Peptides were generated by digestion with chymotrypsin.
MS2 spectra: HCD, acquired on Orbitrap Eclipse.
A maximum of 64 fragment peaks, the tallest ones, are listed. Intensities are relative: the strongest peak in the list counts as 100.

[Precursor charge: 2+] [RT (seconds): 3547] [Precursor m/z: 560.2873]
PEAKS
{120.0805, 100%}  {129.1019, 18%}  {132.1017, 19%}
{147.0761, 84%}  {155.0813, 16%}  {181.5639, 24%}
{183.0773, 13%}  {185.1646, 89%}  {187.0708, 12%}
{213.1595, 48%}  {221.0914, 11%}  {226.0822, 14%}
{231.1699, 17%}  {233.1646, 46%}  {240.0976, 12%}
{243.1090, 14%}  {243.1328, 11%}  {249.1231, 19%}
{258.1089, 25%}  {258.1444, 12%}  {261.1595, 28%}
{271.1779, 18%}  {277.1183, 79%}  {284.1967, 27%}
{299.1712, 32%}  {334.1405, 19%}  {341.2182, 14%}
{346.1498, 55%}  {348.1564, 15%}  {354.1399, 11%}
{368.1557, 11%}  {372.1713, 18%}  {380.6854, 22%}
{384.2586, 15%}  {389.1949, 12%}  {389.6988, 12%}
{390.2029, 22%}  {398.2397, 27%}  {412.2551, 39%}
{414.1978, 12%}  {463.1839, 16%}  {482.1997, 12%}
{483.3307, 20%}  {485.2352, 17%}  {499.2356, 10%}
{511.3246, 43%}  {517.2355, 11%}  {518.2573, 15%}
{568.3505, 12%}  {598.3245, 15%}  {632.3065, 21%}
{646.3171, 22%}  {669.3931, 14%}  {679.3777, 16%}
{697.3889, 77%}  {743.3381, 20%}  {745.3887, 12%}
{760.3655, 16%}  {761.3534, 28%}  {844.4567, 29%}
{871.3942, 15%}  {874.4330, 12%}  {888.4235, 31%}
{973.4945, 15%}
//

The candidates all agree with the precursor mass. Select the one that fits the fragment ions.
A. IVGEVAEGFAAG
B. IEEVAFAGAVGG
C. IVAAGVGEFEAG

IVAAGVGEFEAG (C). b and y ion matches: 3 for A, 2 for B and 9 for C.

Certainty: very high
Interpreted peaks: 147.0761: y2 | 213.1595: b2 | 284.1967: b3 | 412.2551: b5 | 511.3246: b6 | 568.3505: b7 | 697.3889: b8 | 844.4567: b9 | 973.4945: b10 | 258.1089: y3-H2O | 679.3777: b8-H2O | 185.1646: a2 | 384.2586: a5 | 483.3307: a6 | 669.3931: a8 | 299.1712: internal-VAAG | 334.1405: internal-GEF | 348.1564: internal-FEA | 463.1839: internal-GEFE | 120.0805: immonium F